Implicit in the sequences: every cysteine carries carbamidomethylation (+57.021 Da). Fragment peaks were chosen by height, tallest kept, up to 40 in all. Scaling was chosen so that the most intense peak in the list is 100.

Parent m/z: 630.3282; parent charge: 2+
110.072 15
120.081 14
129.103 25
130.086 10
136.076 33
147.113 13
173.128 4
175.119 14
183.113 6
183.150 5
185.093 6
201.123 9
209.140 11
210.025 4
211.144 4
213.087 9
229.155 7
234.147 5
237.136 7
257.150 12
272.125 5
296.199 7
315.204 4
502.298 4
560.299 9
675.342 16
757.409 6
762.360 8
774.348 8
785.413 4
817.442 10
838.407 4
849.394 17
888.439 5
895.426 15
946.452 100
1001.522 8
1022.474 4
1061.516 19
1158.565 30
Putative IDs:
1. LSLPSSDGTSPAK (99%)
Molecular formula: C53H90N14O21
Mass error: +1.1 ppm
Intensity explained: 50%
Cleavages seen: 8 of 12
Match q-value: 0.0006
From protein: Major vault protein, putative (Tb10.70.0520, Q38AX5)
Protein positions: 508-520
Taxon: Trypanosoma brucei
Marked peaks: {"y1-18": 129.103, "y1-17": 130.086, "y1": 147.113, "a2": 173.128, "b2-18": 183.113, "int. LP-28": 183.150, "int. PS": 185.093, "b2": 201.123, "int. LP": 211.144, "int. PSS": 272.125, "b3-18": 296.199, "y3": 315.204, "y6": 560.299, "y7": 675.342, "y8": 762.360, "y9": 849.394, "y10": 946.452}

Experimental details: Organism: Trypanosoma brucei. The study asks which proteins lie close to the flagellar tip protein CARP3, which is needed for social motility and tsetse fly salivary gland colonization in Trypanosoma brucei. Sample conditions: material: cells; time: bloodstream form. The digestion used trypsin. Instrument for these spectra: Q Exactive. The software merged each recognised isotope cluster into one peak at charge 1.